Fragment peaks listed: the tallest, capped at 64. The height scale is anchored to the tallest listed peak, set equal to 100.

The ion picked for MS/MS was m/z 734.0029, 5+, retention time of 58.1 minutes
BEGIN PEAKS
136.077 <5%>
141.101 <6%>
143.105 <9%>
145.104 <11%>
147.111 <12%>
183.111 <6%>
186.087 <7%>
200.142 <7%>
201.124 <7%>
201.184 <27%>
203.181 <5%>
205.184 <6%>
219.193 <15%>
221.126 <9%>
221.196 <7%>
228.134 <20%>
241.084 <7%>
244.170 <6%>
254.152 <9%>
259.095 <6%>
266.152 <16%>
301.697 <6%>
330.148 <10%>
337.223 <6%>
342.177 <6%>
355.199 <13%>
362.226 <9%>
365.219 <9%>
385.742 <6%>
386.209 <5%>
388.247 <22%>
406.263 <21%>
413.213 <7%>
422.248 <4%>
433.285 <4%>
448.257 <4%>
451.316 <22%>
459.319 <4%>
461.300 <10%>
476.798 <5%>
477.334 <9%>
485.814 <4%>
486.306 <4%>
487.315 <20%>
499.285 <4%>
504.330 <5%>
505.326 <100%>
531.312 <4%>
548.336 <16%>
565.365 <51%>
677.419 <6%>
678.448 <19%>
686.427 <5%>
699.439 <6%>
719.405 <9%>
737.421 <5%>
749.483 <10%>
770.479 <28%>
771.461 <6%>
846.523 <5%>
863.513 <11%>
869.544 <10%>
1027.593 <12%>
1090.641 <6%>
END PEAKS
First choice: [+304.2054]-TVPPAVTGITFLSGGQSEEEASINLNAINK[+304.2054] (prob. 90%)
Modified residues: an iTRAQ 8-plex tag on the N-terminus and an iTRAQ 8-plex tag on K30
Formula: C147[13C]14H265N41[15N]2O53
Monoisotopic mass: 3664.9773 Da
Error: +0.2 ppm
Share of listed intensity explained: 60%
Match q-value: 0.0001
Explained peaks:
183.111,internal VT-H2O
186.087,internal GQ
201.124,internal VT
228.134,internal IN
241.084,internal EE-H2O
259.095,internal EE
266.152,internal PPA
342.177,internal NLN
365.219,internal VPPA
406.263,b1
413.213,internal NLNA
451.316,y1
477.334,a2
487.315,b2-H2O
505.326,b2
548.336,y2-NH3
565.365,y2
678.448,y3
699.439,b4
737.421,y11-NH3(2+)
749.483,y4
770.479,b5
863.513,y5
869.544,b6
1027.593,b8
1090.641,y7

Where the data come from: Species: Homo sapiens. Digest: trypsin. Which instrument? TripleTOF 5600.